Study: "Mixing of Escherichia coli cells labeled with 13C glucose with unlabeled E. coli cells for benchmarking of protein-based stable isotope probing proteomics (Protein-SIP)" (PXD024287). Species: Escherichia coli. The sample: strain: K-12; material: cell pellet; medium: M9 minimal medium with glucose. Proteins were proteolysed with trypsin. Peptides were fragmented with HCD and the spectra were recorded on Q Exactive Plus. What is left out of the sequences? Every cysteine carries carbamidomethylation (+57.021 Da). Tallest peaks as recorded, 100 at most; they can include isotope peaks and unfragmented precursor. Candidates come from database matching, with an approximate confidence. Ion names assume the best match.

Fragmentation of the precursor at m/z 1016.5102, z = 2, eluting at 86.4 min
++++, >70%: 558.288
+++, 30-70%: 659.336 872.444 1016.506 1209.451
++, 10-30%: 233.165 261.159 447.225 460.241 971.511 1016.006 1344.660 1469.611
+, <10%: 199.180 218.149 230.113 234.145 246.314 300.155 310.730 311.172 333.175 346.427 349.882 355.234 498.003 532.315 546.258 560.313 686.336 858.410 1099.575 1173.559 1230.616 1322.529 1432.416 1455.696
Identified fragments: y2 at 218.15, a2 at 233.17, b2 at 261.16, internal LAD at 300.16, y3 at 333.18, b4 at 447.23, a5 at 532.32, y5 at 558.29, b5 at 560.31, y6 at 659.34, y8 at 872.44, y9 at 971.51, precursor++ at 1016.51, y10 at 1099.58, y11 at 1230.62, y12 at 1344.66, y13-NH3 at 1455.70
Suggested sequence: FLADIQNMQVNVTPQDAK, 0.99
Calculated mass: 2031.0095 Da; Precursor error: -1.8 ppm; Backbone bonds with an ion: 12 of 17; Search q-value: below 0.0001; From protein: Flagellar P-ring protein (flgI, P58203); Protein positions: 235-252; Stretches of unproven order: F1-L2, A3-D4, N11-V12, P14-Q15, A17-K18